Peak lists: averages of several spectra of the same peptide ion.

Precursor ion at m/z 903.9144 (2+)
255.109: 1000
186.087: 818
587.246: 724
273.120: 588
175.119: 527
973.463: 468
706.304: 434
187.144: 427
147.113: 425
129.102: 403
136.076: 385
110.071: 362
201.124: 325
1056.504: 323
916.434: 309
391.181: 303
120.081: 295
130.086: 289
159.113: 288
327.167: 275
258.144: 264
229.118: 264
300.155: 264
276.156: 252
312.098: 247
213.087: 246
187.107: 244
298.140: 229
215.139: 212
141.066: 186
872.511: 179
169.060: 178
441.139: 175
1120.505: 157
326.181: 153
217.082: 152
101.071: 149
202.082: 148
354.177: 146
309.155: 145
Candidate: ANSVDTVM(+15.99)GPLS(+42.01)WDEK
Match probability: 99%
PTMs: oxidation on M8 and acetylation on S12 | Formula: C77H119N19O29S | Calculated mass: 1805.8142 Da | Matched intensity: 58% | Bonds covered: 9 of 15 | Order not shown by the fragments: A1-N2, V4-V7, P10-L11, S12-W13
Peak annotations:
255.109	b3-18
186.087	b2
273.120	b3
973.463	y8
706.304	y5
147.113	y1
129.102	y1-18
201.124	internal TV
1056.504	y9-64
916.434	y7
391.181	y3
130.086	y1-17
159.113	internal SV-28
258.144	y2-18
276.156	y2
187.107	internal SV
169.060	b2-17
1120.505	y9
217.082	internal DT
202.082	internal NS
354.177	b4-18

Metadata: Sample from Escherichia coli. Acquired with HCD fragmentation.